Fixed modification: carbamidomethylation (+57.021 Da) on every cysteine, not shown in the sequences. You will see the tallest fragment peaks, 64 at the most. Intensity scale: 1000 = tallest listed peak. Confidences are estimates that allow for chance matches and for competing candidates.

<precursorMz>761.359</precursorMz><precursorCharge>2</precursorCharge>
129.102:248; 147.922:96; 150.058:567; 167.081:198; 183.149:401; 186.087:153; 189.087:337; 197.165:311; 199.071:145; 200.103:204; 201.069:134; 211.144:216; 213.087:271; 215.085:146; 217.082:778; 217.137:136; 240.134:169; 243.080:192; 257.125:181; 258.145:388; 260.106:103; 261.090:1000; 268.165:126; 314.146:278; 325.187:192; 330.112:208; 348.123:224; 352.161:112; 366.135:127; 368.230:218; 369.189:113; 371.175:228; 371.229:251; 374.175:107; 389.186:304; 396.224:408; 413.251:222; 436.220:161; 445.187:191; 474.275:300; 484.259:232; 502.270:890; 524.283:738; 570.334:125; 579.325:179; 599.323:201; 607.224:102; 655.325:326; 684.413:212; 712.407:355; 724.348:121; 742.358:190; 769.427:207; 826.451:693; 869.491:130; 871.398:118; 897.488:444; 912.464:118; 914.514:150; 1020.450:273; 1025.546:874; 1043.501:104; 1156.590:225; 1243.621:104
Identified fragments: y1+ +M 150.058, y3+ +SE 366.135, y10+ 1020.450, b2+ +KE 258.145, b3+ +M 389.186, b4+ +L 502.270, b5+ +P 599.323, b6+ +I 712.407, b7+ +G 769.427, b8+ +G 826.451, b9+ +A 897.488, b10+ +Q 1025.546, b11+ +M 1156.590, b12+ +S 1243.621, y2-H2O+ 261.090, y3-H2O+ 348.123, y5-H2O+ 607.224, b2-H2O+ 240.134, b3-H2O+ 371.175, b4-H2O+ 484.259, a4+ 474.275, a6+ 684.413, a9+ 869.491, LP-CO internal 183.149, GGA internal 186.087, SE-CO internal 189.087, SE-H2O internal 199.071, AQ internal 200.103, LP internal 211.144, SE internal 217.082, GAQ internal 257.125, QM internal 260.106, PIG internal 268.165, GGAQ internal 314.146, PIGG internal 325.187, EML internal 374.175, PIGGA internal 396.224, PIGGAQ internal 524.283
Peptide matches:
* KEMLPIGGAQMSEM (firm, 99%)
Calculated mass: 1520.7037 Da
Explained intensity: 73%
Bond coverage: 12 of 13
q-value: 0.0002
Protein: Coiled-coil domain-containing protein 51 (CELE_ZC477.3, H2KZ70)
Protein positions: 184-197
Precursor neutral mass: 1520.703 Da
Stretches of unproven order: K1-E2

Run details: The biological source of the sample is Caenorhabditis elegans. Recorded for this sample: strain: syp-4::ha(ie29); gfp::cosa-1(meIs8); genotype: HA-tagged SYP-4, GFP-tagged COSA-1; material: meiotic nuclei from germline; time: young adult (48 hours after L1); medium: peptone-enriched nematode growth medium with E. coli OP50; treatment: bait: anti-HA antibody (SYP-4::HA); extract: anti-HA immunoprecipitation, in-gel digestion. Digestion: chymotrypsin.